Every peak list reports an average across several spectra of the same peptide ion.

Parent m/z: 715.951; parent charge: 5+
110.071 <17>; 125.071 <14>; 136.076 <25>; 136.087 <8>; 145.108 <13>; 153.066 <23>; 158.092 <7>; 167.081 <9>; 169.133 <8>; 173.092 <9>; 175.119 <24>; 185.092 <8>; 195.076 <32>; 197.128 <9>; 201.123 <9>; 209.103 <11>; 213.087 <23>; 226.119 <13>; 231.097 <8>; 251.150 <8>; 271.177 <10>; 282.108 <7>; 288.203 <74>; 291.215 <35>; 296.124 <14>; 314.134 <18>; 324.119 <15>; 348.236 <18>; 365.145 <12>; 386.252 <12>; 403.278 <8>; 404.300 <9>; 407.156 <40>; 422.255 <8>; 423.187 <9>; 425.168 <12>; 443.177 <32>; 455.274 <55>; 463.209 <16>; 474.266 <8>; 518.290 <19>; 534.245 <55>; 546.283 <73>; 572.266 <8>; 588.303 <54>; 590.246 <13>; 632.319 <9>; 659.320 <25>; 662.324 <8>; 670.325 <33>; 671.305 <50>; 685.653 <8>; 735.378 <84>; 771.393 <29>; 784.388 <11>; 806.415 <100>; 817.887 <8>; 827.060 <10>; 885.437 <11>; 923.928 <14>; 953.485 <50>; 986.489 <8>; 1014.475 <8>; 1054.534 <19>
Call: [+144.1021]-LQC[+57.0215]PQVDLFYLHAPDHGTPVEETLHAC[+57.0215]QR - high
Formula: C154[13C]3H239N44[15N]O47S2; Monoisotopic mass: 3574.7207 Da; Matched intensity: 32%; Stretches of unproven order: L1-Q2, P4-Q5, V6-L11, H12-A13, P14-D15, H16-T18, P19-V20, C27-Q28
Assigned peaks: 175.12 -> y1 +R; 463.21 -> y3 +C[+57.0215]Q; 534.25 -> y4 +A; 671.31 -> y5 +H; 784.39 -> y6 +L; 885.44 -> y7 +T; 1014.48 -> y8 +E; 572.27 -> y9 2+ +E; 670.33 -> y11 2+ +PV; 817.89 -> y14 2+ +HGT; 923.93 -> y16 2+ +PD; 685.65 -> y18 3+ +HA; 386.25 -> b2 +[+144.1021]-LQ; 546.28 -> b3 +C[+57.0215]; 771.39 -> b5 +PQ; 158.09 -> y1-NH3; 518.29 -> a3; 110.07 -> immonium H; 136.08 -> immonium Y; 145.11 -> tag ion

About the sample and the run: Organism: Plasmodium falciparum. Peptides were fragmented with HCD.